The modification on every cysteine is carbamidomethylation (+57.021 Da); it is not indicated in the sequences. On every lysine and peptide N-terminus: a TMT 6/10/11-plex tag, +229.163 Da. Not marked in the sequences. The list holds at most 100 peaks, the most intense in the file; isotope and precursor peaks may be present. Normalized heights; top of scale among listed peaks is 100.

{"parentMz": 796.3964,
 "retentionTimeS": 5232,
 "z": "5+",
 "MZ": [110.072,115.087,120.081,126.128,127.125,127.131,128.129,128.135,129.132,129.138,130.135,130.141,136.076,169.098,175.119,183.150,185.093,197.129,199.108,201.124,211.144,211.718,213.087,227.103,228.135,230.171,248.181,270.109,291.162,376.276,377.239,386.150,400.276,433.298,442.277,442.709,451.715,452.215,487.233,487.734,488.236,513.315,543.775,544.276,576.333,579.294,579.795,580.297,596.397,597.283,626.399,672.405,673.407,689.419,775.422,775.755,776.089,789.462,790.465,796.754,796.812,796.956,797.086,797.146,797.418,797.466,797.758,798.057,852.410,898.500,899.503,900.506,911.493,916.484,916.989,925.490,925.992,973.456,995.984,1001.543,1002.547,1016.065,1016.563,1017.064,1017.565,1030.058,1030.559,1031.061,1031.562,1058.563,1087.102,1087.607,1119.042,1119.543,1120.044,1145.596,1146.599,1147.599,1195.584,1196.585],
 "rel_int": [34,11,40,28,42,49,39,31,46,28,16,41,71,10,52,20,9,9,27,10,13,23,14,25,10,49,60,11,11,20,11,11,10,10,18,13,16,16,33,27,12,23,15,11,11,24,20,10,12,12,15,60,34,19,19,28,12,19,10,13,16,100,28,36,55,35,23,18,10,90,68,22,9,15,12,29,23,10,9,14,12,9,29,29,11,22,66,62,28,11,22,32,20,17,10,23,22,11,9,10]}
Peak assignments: 110.072: H immonium, 120.081: F immonium, 126.128: tag reporter, 127.125: tag reporter, 127.131: tag reporter, 128.129: tag reporter, 128.135: tag reporter, 129.132: tag reporter, 129.138: tag reporter, 130.135: tag reporter, 130.141: tag reporter, 136.076: Y immonium, 175.119: y1, 228.135: internal GLG, 230.171: whole tag, 270.109: internal GPD, 386.150: internal PCQ, 442.277: y4, 442.709: b6-H2O++, 451.715: b6++, 452.215: b6++ isotope, 487.233: b7++, 487.734: b7++ isotope, 488.236: b7++ 2nd isotope, 513.315: y5, 543.775: b8++, 544.276: b8++ isotope, 579.294: b9++, 579.795: b9++ isotope, 580.297: b9++ 2nd isotope, 597.283: b3, 626.399: y6, 789.462: y7, 790.465: y7 isotope, 973.456: b7, 1001.543: y9, 1002.547: y9 isotope, 1058.563: y10, 1145.596: y11, 1146.599: y11 isotope, 1147.599: y11 2nd isotope
Proposed sequence: DHDFTGAIAVLDGLGHEEEPCQVISGPDYLAPAVR
Confidence: 99%
Modifications: only the fixed ones
Elemental formula: C172[13C]4H270N45[15N]O57S
Precursor mass error: -0.3 ppm
Bonds covered: 13 of 34
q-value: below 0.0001

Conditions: The analysed material came from Synechococcus elongatus PCC 7942 = FACHB-805. The sample: strain: PCC 7942; method: TMT labelling, nanoLC-MS/MS Q Exactive HF-X, HCD DDA; mixed conditions: uninduced, 2 h induced, 4 h induced degron system (3 replicates each). Protease: trypsin.